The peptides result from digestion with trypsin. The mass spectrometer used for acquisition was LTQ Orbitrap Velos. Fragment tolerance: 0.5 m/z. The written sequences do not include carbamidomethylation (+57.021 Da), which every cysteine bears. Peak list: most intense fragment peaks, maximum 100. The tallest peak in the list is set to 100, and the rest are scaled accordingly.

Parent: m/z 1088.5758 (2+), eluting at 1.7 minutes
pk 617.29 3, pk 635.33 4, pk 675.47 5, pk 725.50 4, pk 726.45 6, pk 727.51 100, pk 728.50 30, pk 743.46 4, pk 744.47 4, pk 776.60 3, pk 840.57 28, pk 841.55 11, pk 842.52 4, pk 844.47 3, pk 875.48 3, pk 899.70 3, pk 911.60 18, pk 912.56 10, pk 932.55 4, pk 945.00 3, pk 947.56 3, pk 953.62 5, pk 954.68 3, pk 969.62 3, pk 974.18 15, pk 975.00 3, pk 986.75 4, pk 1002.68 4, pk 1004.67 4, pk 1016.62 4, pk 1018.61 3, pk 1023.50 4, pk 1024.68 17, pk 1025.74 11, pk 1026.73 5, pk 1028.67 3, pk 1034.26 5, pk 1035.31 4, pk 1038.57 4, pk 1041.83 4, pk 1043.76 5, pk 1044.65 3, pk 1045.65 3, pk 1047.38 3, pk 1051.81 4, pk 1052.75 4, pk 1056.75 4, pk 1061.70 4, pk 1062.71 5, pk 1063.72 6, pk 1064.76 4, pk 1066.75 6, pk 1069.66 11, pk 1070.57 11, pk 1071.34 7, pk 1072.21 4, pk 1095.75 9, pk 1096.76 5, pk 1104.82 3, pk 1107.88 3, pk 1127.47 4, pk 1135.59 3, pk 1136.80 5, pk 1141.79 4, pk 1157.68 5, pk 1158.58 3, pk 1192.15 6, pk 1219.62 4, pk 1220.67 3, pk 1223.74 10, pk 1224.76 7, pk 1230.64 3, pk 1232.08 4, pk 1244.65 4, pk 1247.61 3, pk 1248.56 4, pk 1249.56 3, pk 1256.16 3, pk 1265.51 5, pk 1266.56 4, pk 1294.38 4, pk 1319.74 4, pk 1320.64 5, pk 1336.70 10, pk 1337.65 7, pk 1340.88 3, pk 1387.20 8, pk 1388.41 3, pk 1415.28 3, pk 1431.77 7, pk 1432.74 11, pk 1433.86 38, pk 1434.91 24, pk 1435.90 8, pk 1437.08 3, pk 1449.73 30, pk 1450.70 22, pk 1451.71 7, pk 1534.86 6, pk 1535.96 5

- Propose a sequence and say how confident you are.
  GFYNCTPIQALALPLTLAGR
Conf.: 0.99
Other contenders: none close

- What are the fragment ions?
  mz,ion
727.51,y7
728.50,y7 13C
840.57,y8
841.55,y8 13C
911.60,y9
912.56,y9 13C
1024.68,y10
1025.74,y10 13C
1095.75,y11
1096.76,y11 13C
1135.59,b10-NH3
1223.74,y12
1224.76,y12 13C
1247.61,b11-H2O
1248.56,b11-NH3
1249.56,b11-NH3 13C
1336.70,b12
1337.65,b12 13C
1431.77,b13-H2O
1432.74,b13-NH3
1433.86,y14
1434.91,y14 13C
1449.73,b13
1450.70,b13 13C
1534.86,y15
1535.96,y15 13C

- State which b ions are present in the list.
  b12 and b13.

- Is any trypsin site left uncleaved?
  The peptide contains none.

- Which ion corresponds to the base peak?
  What appears at m/z 727.51 is y7, namely the last 7 residues (PLTLAGR), charge 1+.

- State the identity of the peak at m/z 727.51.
  The signal at m/z 727.51 is annotated y7: the last 7 residues (PLTLAGR), charge 1+.